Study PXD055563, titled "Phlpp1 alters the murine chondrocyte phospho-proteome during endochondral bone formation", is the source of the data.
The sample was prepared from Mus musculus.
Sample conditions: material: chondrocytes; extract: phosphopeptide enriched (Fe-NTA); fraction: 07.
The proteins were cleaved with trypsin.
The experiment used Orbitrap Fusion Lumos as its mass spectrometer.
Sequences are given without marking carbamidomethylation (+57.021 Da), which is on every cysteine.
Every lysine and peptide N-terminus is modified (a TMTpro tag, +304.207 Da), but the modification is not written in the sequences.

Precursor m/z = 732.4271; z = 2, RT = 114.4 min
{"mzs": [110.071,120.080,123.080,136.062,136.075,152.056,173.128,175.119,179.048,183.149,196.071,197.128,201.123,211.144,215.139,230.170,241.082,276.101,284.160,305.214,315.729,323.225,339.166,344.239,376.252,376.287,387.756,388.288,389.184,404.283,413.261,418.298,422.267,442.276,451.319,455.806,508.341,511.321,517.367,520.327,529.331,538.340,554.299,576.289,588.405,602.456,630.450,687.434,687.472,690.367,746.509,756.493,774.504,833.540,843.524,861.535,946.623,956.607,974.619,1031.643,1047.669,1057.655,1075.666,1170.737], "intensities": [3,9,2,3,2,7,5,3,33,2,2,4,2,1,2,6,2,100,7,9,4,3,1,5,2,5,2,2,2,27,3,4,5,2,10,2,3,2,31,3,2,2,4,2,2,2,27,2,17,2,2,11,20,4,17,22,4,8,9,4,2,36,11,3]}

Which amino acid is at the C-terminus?
That is cysteine (C).

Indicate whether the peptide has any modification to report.
No, there is none to report.

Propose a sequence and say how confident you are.
VLLGSSLTIPC 99%

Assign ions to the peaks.
173.128: SL-CO internal | 179.048: y1+ | 183.149: IP-CO internal | 197.128: LT-H2O internal | 201.123: SL internal | 211.144: IP internal | 215.139: LT internal | 276.101: y2+ | 305.214: intact tag | 376.287: a1+ | 389.184: y3+ | 404.283: b1+ | 517.367: b2+ | 602.456: a3+ | 630.450: b3+ | 687.472: b4+ | 746.509: a5+ | 756.493: b5-H2O+ | 774.504: b5+ | 833.540: a6+ | 843.524: b6-H2O+ | 861.535: b6+ | 946.623: a7+ | 956.607: b7-H2O+ | 974.619: b7+ | 1047.669: a8+ | 1057.655: b8-H2O+ | 1075.666: b8+ | 1170.737: b9-H2O+

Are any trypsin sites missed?
No.

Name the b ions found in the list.
b1, b2, b3, b4, b5, b6, b7 and b8.

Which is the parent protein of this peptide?
Aggrecan core protein (Acan, Q61282), residues 41 to 51.

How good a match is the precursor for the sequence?
That is an error of +0.4 ppm, since the calculated m/z is 732.4268.